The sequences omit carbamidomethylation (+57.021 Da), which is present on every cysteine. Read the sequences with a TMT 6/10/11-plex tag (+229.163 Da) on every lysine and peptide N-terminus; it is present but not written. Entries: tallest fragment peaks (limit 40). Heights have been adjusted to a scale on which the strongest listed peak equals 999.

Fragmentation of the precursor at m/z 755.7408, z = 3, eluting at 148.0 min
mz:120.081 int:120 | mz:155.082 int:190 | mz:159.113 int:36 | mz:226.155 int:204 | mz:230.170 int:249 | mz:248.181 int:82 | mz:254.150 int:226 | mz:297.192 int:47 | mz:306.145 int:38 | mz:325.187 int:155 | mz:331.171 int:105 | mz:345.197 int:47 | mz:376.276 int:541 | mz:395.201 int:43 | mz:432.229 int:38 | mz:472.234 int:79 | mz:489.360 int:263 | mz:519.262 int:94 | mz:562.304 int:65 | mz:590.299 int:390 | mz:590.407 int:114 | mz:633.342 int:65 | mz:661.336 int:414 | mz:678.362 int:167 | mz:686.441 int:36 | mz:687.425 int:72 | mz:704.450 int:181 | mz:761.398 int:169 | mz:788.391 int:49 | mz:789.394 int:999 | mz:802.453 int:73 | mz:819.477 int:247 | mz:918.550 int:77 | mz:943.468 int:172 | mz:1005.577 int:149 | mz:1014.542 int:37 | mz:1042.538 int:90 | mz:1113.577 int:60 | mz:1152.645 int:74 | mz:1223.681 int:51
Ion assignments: 120.081 (imm. F) | 155.082 (internal PG) | 230.170 (whole tag) | 254.150 (internal PGV) | 306.145 (internal AFS) | 325.187 (internal PGVA) | 345.197 (b1) | 376.276 (y1) | 432.229 (b2) | 489.360 (y2) | 519.262 (b3) | 562.304 (a4) | 590.299 (b4) | 590.407 (y3) | 633.342 (a5) | 661.336 (b5) | 686.441 (y4-H2O) | 687.425 (y4-NH3) | 704.450 (y4) | 761.398 (a6) | 789.394 (b6) | 802.453 (y5-NH3) | 819.477 (y5) | 918.550 (y6) | 943.468 (b8) | 1005.577 (y7) | 1014.542 (a9) | 1042.538 (b9) | 1113.577 (b10) | 1152.645 (y8) | 1223.681 (y9)
Hits: {"DSSAAQPGVAFSVDNTIK": 0.99}
Molecular formula: C93[13C]8H163N23[15N]2O33
Calculated monoisotopic mass: 2264.2054 Da
Matched intensity: 87%
Cleavages seen: 16 of 17
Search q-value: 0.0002
Protein: Leucine-rich repeat protein SHOC-2 (SHOC2, Q9UQ13)
Location: 56-73
Species: Homo sapiens
Precursor neutral mass: 2264.201 Da
Stretches of unproven order: P7-G8

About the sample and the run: The analysed material came from Homo sapiens. The sample: material: lung tissue; clinical group: never-smoker lung adenocarcinoma without EGFR or ALK alteration; extract: tryptic peptides, high-pH reversed-phase fraction, global proteome; fraction: 10. Protease: trypsin. Measured on Q Exactive (HCD).